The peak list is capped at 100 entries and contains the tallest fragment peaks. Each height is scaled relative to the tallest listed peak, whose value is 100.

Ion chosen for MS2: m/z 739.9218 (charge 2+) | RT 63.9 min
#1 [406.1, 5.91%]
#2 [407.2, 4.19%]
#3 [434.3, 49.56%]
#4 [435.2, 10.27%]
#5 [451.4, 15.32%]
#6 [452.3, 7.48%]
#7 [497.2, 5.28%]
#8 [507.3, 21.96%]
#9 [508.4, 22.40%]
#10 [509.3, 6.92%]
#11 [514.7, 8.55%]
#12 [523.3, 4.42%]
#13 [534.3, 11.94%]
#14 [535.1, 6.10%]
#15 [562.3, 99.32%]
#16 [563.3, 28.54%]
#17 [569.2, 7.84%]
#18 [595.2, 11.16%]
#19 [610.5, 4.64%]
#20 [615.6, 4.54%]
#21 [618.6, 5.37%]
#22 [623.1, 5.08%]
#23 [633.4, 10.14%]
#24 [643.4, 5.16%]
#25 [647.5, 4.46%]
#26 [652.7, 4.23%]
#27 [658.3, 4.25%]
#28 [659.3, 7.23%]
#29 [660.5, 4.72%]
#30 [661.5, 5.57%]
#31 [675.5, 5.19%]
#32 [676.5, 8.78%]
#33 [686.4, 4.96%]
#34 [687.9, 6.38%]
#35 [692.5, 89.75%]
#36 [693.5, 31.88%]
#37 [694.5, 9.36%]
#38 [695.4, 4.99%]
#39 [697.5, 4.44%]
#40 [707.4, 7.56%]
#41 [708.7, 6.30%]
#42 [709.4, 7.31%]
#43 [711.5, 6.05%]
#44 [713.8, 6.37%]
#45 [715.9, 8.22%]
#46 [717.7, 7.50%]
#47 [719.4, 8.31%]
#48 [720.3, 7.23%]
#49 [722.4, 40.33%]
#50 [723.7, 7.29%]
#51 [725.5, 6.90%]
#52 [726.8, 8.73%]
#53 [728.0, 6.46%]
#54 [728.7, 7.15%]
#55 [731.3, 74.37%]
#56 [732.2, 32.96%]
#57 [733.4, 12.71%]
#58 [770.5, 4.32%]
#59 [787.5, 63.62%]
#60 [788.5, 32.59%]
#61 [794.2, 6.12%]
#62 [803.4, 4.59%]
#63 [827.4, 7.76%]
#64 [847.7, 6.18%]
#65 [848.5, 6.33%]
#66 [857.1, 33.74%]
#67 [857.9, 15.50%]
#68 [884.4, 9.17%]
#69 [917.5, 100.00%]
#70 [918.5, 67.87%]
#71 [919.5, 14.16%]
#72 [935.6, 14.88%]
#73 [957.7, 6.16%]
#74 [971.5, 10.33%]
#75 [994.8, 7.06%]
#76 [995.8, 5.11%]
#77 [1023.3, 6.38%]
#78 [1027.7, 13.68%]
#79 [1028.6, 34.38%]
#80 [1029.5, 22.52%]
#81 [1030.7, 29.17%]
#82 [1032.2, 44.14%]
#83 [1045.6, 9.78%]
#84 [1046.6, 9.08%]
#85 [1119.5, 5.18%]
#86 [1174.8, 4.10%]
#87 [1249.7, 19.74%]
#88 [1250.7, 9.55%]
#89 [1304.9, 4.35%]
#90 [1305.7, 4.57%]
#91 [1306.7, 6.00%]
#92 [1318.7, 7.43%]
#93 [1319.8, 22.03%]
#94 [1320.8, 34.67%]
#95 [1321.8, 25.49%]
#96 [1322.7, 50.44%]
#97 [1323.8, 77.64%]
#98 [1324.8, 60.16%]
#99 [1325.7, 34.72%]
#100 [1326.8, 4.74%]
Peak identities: 451.4 y1, 508.4 y2, 692.5 y4, 917.5 y6, 1045.6 y7, 434.3 b1, 562.3 b2, 659.3 b3, 787.5 b4, 884.4 b5, 971.5 b6, 1028.6 b7, 675.5 y4-NH3, 770.5 b4-NH3, 534.3 a2, 731.3 p-H2O^2, 435.2 b1+i, 509.3 y2+i, 563.3 b2+i, 693.5 y4+i, 788.5 b4+i, 918.5 y6+i, 1029.5 b7+i
Potential peptides:
* [+304.2071]-EQPQPSGK[+304.2071] (99%)
Modified residues: a TMTpro tag on the N-terminus and a TMTpro tag on K8
Elemental formula: C52[13C]14H109N13[15N]4O20
Calculated mass: 1477.8386 Da
Mass error: -6.4 ppm
Intensity explained: 45%
Backbone bonds with an ion: 7 of 7
Observed mass: 1477.829 Da

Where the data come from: This sample is of Homo sapiens origin. The sample: strain: HEK293A; material: cells; extract: streptavidin pulldown of biotinylated proteins; multiplexed conditions: Galphaq(Q209L)-TurboID, Galphaq(wild type)-TurboID, TurboID-CaaX control. The proteins were cleaved with trypsin. Instrument: Orbitrap Fusion (fragmentation by CID). Fragment m/z values are accurate only to about 0.5.